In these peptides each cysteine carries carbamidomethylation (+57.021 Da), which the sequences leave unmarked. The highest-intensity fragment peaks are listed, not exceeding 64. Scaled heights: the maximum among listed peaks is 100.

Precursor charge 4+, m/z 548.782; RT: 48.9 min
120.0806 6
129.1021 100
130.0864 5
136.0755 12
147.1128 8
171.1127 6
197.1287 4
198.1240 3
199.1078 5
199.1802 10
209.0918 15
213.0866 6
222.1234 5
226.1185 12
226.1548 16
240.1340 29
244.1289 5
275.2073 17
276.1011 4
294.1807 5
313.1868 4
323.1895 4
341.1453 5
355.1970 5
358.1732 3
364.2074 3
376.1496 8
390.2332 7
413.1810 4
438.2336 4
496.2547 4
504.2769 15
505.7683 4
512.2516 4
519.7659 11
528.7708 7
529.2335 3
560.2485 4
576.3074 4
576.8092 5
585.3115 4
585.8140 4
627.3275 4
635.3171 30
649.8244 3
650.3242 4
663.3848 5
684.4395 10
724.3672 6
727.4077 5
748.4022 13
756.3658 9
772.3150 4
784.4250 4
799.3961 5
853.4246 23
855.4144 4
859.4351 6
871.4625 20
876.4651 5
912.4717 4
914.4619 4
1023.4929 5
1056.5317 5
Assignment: EKPKPTPDYLM[Oxidation]QLMNDKK
Reliability: confident
Chemical formula: C96H158N24O30S2
Theoretical neutral mass: 2191.1017 Da
Bonds covered: 13 of 17
Protein: KH domain-containing RNA-binding protein QKI (QKI, Q96PU8)
Observed mass: 2191.099 Da
Fragment matches: y1-H2O+ (129.1021) | y1-NH3+ (130.0864) | imm(Y) (136.0755) | y1+ (147.1128) | int(PT-CO) (171.1127) | int(PT) (199.1078) | int(PD) (213.0866) | int(KP) (226.1548) | b2-H2O+ (240.1340) | y4-NH3++ (244.1289) | y2+ (275.2073) | int(M[Oxidation]Q) (276.1011) | b3+ (355.1970) | int(NDK) (358.1732) | int(PDY) (376.1496) | y3+ (390.2332) | b8-H2O++ (438.2336) | y4+ (504.2769) | y8++ (512.2516) | b9-H2O++ (519.7659) | b9++ (528.7708) | b10-H2O++ (576.3074) | b10-H2O++ M+1 (576.8092) | b10++ (585.3115) | b10++ M+1 (585.8140) | y5+ (635.3171) | b11-H2O++ (649.8244) | y10++ (650.3242) | b6-H2O+ (663.3848) | y12-CH4SO++ (724.3672) | y6+ (748.4022) | y12++ (756.3658) | y14++ (855.4144) | y7-NH3+ (859.4351) | y7+ (876.4651) | y8+ (1023.4929) | b9+ (1056.5317)

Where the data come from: The sample derives from Homo sapiens. The sample: clinical group: histologically normal; time: adult; material: spinal cord; extract: basic reversed-phase peptide fractionation; method: basic reversed-phase fractionation, LTQ Orbitrap Elite; fraction: 19. Protease: trypsin. For these spectra the fragmentation method was HCD.